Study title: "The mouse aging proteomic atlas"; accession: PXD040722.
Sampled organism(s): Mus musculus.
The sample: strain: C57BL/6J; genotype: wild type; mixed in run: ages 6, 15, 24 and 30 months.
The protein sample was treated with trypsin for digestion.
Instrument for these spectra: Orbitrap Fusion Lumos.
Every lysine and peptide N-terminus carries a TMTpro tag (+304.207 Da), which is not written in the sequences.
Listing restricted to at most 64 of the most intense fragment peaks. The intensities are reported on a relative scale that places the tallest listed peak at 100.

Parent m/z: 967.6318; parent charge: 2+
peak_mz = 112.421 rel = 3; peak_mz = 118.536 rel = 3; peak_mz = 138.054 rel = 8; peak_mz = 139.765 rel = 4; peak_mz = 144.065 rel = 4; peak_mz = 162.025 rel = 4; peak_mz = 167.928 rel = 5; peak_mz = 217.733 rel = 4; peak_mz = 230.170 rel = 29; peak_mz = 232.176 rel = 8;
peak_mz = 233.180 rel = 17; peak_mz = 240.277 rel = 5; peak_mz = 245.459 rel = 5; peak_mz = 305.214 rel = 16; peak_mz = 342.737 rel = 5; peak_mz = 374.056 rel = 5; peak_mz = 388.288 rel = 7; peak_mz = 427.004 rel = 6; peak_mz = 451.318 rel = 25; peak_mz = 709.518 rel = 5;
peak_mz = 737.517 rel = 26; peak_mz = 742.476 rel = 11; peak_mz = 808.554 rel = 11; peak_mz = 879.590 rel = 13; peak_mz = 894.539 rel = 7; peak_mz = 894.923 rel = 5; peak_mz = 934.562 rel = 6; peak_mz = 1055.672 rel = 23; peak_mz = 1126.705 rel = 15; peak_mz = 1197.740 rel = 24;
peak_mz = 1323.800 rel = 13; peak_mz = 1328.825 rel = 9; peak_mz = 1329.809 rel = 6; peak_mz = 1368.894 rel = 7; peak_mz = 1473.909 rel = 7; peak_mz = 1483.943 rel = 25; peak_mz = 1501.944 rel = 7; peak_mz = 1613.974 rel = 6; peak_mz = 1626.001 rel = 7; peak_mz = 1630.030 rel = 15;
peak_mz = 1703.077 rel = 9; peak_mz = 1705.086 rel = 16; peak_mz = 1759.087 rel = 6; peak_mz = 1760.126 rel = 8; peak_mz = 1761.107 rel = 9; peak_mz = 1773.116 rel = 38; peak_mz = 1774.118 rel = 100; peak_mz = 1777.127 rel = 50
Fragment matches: y1 +K at 451.318, y4 +GKD at 1055.672, y5 +A at 1126.705, y6 +A at 1197.740, b1 +K at 737.517, b2 +A at 808.554, b3 +A at 879.590, b6 +GKD at 1483.943, b6++ at 742.476, a1 at 709.518, cleaved tag at 305.214
Proposed peptides:
1) KAAGKDK | 95%
Modifications: only the fixed ones
Mass error: +1.2 ppm
Cleavages seen: 4 of 6
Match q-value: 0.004
From protein: Non-histone chromosomal protein HMG-14 (Hmgn1, P18608)
Organism: Mus musculus
Order not shown by the fragments: G4-D6